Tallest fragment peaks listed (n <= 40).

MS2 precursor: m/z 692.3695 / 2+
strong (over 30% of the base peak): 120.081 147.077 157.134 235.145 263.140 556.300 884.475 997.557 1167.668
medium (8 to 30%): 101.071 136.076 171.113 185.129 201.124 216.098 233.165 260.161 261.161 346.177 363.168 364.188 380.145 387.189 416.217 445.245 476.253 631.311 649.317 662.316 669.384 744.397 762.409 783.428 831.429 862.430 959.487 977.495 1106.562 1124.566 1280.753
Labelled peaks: 147.077: y2, 260.161: y3, 263.140: b2, 364.188: b3, 649.317: b6, 762.409: b7, 977.495: b9, 1124.566: b10, 346.177: b3-H2O, 445.245: b4-H2O, 631.311: b6-H2O, 744.397: b7-H2O, 831.429: b8-H2O, 959.487: b9-H2O, 1106.562: b10-H2O, 235.145: a2, 171.113: int. LG, 201.124: int. VT, 216.098: int. SQ, 233.165: int. FL-CO, 261.161: int. FL, 363.168: int. SQF, 387.189: int. TVGE, 476.253: int. LSQF, 101.071: Imm-Q, 120.081: Imm-F, 136.076: Imm-Y
Call: YVTVGELSQFLGA
Certainty: 90%
Modified residues: none; Chemical formula: C64H98N14O20; Monoisotopic mass: 1382.7082 Da; Cleavages seen: 7 of 12; Precursor neutral mass: 1382.724 Da; Specificity: one end was not made by the enzyme

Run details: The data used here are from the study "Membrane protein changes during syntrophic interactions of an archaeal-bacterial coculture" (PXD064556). The study's record names Nitratidesulfovibrio vulgaris str. Hildenborough and Methanococcus maripaludis S2. The sample: treatment: monoculture; material: whole cells; medium: CCMA medium, anaerobic, 37 °C; time: stationary phase. The digest was prepared with trypsin. Spectra from Orbitrap Exploris 480, fragmentation method HCD.